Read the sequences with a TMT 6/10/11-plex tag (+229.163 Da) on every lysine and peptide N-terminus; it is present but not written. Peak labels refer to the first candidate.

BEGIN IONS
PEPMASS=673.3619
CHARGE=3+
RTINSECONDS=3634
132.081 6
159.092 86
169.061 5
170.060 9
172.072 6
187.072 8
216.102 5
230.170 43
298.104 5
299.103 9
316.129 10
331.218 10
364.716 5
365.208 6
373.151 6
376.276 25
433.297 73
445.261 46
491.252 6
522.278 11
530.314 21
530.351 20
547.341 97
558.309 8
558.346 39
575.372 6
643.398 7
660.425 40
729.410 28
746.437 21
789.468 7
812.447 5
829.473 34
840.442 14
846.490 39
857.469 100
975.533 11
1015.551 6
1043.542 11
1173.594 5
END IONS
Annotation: 857.469 -> b6, 547.341 -> y3, 159.092 -> imm(W), 433.297 -> y2, 445.261 -> b2, 230.170 -> whole tag, 660.425 -> y4, 558.346 -> b3, 846.490 -> y6, 829.473 -> a6, 729.410 -> b5, 376.276 -> y1, 530.314 -> y3-NH3, 530.351 -> a3, 840.442 -> b6-NH3, 1043.542 -> b7, 975.533 -> y7, 316.129 -> internal WE, 331.218 -> b1, 187.072 -> internal EG, 789.468 -> y5, 643.398 -> y4-NH3, 1015.551 -> a7, 172.072 -> internal NG, 373.151 -> internal WEG, 169.061 -> internal EG-H2O
Likeliest peptide: TNINGQWEGELNGK, 99%
PTMs: only the fixed ones; Chemical formula: C82[13C]8H142N22[15N]2O28; Calculated mass: 2017.0634 Da; Error: +0.2 ppm; Backbone bonds with an ion: 12 of 13; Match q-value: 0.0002; Neutral mass: 2017.064 Da; Order taken from the database: N4-G5

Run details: Derived from Drosophila melanogaster. Experimental condition: run type: fraction series; strain: w1118; material: thorax (skeletal muscle), male; mixed conditions: age 1 week and 8 weeks; fraction: 14. For digestion, trypsin was used. Setup: Orbitrap Fusion, HCD.